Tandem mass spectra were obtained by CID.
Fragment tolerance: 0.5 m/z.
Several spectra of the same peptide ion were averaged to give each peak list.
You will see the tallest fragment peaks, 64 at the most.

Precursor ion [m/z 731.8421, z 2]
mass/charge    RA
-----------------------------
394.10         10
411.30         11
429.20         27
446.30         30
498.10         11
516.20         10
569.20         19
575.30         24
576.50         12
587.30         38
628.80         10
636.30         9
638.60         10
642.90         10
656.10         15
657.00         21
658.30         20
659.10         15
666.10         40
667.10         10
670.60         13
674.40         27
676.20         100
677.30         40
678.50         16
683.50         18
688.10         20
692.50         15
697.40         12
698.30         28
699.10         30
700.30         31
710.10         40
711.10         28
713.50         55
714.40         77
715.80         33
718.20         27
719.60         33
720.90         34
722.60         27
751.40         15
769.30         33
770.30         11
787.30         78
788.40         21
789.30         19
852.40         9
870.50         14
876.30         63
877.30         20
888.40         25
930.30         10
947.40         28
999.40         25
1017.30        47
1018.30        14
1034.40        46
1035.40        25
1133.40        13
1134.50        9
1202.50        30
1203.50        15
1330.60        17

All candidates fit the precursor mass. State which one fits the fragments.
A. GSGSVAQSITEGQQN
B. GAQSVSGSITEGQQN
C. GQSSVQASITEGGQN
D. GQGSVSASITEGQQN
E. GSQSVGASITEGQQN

Candidate D. Matching the b and y ions to the spectrum gives 12 for A, 12 for B, 6 for C, 17 for D and 14 for E.

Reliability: 0.99
Ions assigned:
429.20 → b5
446.30 → y4
498.10 → b6-H2O
516.20 → b6
569.20 → b7-H2O
575.30 → y5
587.30 → b7
676.20 → y6
677.30 → y6 M+1
769.30 → b9-H2O
787.30 → b9
788.40 → b9 M+1
789.30 → y7
876.30 → y8
877.30 → y8 M+1
888.40 → b10
947.40 → y9
999.40 → b11-H2O
1034.40 → y10
1035.40 → y10 M+1
1133.40 → y11
1134.50 → y11 M+1
1202.50 → b13
1330.60 → b14